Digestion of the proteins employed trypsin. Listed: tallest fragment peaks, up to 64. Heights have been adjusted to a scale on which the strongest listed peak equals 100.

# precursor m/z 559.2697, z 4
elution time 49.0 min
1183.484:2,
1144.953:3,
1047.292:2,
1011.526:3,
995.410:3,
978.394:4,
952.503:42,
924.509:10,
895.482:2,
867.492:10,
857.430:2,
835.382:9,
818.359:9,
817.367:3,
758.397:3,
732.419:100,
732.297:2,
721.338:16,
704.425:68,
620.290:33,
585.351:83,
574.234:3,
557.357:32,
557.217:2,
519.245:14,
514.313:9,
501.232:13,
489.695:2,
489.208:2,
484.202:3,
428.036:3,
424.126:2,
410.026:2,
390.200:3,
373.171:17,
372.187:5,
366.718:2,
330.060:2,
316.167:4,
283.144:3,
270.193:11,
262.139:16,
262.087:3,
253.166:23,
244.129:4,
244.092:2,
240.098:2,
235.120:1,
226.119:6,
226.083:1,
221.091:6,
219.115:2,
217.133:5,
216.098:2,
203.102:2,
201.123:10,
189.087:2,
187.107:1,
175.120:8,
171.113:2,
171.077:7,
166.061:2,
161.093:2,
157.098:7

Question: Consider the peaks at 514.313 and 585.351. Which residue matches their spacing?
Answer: Delta = 71.038; match: alanine (A) (residue mass 71.037).

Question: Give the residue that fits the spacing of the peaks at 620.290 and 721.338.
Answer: Observed difference: 101.048. Matching residue: threonine (T). Residue mass: 101.048.

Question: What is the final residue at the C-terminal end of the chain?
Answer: Lysine, written K.

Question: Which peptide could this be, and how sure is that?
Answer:
* IRPFAFYGVSTC(cam)NTTEQDK 0.99

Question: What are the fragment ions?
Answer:
internal GV 157.098
internal ST-CO 161.093
internal ST-H2O 171.077
b3-H2O++ 175.120
internal VS 187.107
internal ST 189.087
internal TT 203.102
internal NT 216.098
internal FA 219.115
internal YG 221.091
internal QD 244.092
y2-H2O+ 244.129
b2-NH3+ 253.166
internal TC(cam) 262.087
y2+ 262.139
b2+ 270.193
internal PFA 316.167
y3-H2O+ 372.187
y3-NH3+ 373.171
y3+ 390.200
y8-H2O++ 489.208
y8-NH3++ 489.695
y4-H2O+ 501.232
b4+ 514.313
y4+ 519.245
a5+ 557.357
b5+ 585.351
y5+ 620.290
a6+ 704.425
y6+ 721.338
b6+ 732.419
y7-H2O+ 817.367
y7-NH3+ 818.359
y7+ 835.382
a7+ 867.492
b7+ 895.482
a8+ 924.509
b8+ 952.503
y8-NH3+ 978.394
y8+ 995.410
y10+ 1183.484

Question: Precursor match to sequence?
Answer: Computed m/z 559.2691, giving +1.0 ppm error.